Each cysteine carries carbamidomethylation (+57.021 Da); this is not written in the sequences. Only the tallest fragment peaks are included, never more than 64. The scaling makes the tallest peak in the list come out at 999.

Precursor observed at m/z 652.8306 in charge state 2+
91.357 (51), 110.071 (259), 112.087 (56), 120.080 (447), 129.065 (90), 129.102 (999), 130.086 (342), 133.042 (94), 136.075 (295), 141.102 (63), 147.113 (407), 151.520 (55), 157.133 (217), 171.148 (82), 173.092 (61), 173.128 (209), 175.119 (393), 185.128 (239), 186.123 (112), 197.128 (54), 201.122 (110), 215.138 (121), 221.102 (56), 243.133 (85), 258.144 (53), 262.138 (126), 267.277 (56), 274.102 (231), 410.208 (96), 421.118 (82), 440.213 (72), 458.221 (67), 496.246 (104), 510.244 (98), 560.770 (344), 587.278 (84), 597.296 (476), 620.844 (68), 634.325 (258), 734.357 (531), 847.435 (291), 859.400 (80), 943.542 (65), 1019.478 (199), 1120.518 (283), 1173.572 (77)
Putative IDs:
#1 LATGDIHTSYAR [0.99]
PTMs: none
Mass error: -4.1 ppm
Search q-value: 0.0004
Protein match: Disco-interacting protein 2 homolog B,Disco-interacting protein 2 homolog C,Disco-interacting protein 2 homolog A,Disco-interacting protein 2,Disco-interacting protein 2 homolog B-A (MEDL_26089, A0A8S3RZ38)
Location: 1318-1329
Taxon: Mytilus edulis
Neutral mass: 1303.647 Da
Order not shown by the fragments: L1-A2, G4-D5, S9-A11
Annotation:
175.12,y1
496.25,y4
597.30,y5
734.36,y6
847.44,y7
1019.48,y9
510.24,y9++
1120.52,y10
560.77,y10++
185.13,b2
458.22,b5
1173.57,y11-H2O
587.28,y11-H2O++
440.21,b5-H2O
157.13,a2
173.09,AT internal
274.10,TGD internal
110.07,imm H
112.09,imm R-NH3
136.08,imm Y

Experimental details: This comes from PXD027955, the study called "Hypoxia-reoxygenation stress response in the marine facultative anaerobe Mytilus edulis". In terms of species, the sample is from Mytilus edulis. Recorded for this sample: material: digestive gland mitochondria; extract: phosphoprotein enrichment; treatment: normoxic control. Proteolysis was carried out with trypsin. Measured on Q Exactive.